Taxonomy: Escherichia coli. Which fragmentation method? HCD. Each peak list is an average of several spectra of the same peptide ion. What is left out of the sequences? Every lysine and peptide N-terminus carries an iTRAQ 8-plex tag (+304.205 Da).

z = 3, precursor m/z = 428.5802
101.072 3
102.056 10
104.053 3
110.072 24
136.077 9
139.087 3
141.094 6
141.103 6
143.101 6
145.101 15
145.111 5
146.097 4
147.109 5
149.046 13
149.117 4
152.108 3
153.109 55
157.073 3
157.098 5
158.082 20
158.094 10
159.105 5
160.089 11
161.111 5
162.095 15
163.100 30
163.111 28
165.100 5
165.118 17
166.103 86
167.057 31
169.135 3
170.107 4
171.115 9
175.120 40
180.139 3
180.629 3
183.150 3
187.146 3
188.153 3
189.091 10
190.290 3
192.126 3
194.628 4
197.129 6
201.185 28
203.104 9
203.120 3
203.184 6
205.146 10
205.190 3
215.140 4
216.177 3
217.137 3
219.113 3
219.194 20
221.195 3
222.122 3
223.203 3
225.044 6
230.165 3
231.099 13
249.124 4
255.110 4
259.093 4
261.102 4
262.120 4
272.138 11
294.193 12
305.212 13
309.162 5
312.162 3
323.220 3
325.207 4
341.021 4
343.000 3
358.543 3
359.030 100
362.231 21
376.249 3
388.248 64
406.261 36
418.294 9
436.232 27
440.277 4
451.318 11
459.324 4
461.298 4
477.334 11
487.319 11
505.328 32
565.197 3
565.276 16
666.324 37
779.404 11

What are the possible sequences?
  TVLTEFNR: near certain, 99%

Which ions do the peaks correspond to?
175.120 -> y1, 436.232 -> y3, 565.276 -> y4, 666.324 -> y5, 779.404 -> y6, 406.261 -> b1, 505.328 -> b2, 158.094 -> y1-NH3, 272.138 -> y2-NH3, 487.319 -> b2-H2O, 477.334 -> a2, 102.056 -> immonium E, 305.212 -> intact tag

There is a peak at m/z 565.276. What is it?
That peak, m/z 565.276, is y4: the last 4 residues (EFNR), charge 1+.